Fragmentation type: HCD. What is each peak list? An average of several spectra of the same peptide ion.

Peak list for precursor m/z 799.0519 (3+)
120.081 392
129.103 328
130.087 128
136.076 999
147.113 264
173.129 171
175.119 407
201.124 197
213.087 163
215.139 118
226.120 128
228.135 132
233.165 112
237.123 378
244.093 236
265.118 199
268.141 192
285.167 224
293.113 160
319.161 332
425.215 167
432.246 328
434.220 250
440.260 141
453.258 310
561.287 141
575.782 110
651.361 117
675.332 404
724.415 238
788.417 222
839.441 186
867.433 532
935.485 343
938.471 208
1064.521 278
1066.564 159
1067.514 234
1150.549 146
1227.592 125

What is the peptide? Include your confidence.
QRPAPTTDAETYEFINELGDK, probability 0.99

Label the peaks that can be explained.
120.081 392 immonium F
129.103 328 y1-H2O
130.087 128 y1-NH3
136.076 999 immonium Y
147.113 264 y1
173.129 171 unknown
175.119 407 unknown
201.124 197 unknown
213.087 163 unknown
215.139 118 unknown
226.120 128 unknown
228.135 132 int. IN
233.165 112 unknown
237.123 378 int. TY-CO
244.093 236 int. NE
265.118 199 int. TY
268.141 192 b2-NH3
285.167 224 b2
293.113 160 int. YE
319.161 332 y3
425.215 167 b8-H2O 2+
432.246 328 y4
434.220 250 b8 2+
440.260 141 unknown
453.258 310 b4
561.287 141 y5
575.782 110 b11-H2O 2+
651.361 117 b6
675.332 404 y6
724.415 238 unknown
788.417 222 y7
839.441 186 a8
867.433 532 b8
935.485 343 y8
938.471 208 b9
1064.521 278 y9
1066.564 159 unknown
1067.514 234 b10
1150.549 146 b11-H2O
1227.592 125 y10

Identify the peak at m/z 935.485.
That peak, m/z 935.485, is y8: the last 8 residues (FINELGDK), charge 1+.

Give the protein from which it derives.
Formate hydrogenlyase subunit 5 (hycE, P16431), residues 157 to 177.